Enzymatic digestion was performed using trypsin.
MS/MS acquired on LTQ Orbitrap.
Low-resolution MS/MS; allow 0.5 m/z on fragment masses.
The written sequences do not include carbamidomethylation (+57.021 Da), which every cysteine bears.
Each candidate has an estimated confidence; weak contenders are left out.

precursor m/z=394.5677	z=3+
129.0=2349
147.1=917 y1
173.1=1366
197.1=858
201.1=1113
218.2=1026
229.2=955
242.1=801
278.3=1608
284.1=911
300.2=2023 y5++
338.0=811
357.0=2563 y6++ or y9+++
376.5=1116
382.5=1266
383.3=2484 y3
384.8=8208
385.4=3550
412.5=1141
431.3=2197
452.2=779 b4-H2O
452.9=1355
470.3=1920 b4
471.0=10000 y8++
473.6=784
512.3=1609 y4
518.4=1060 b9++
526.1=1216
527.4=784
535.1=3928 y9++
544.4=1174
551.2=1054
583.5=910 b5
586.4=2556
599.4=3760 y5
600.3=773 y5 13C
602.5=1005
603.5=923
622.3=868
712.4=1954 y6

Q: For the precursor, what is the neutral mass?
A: 1180.681 Da, calculated as (m/z − 1.00728) × 3.

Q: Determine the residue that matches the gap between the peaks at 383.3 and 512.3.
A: They sit 129.0 apart, and that matches glutamate (E) (residue mass 129.0).

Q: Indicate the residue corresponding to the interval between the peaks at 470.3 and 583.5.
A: The observed gap, 113.2, agrees with the residue mass of leucine or isoleucine (L/I), 113.1.

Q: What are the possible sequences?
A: {"LKVEISEVHK": "99%"}

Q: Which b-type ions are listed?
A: b4, b5 and b9.

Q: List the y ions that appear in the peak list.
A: y1, y3, y4, y5, y6, y8 and y9.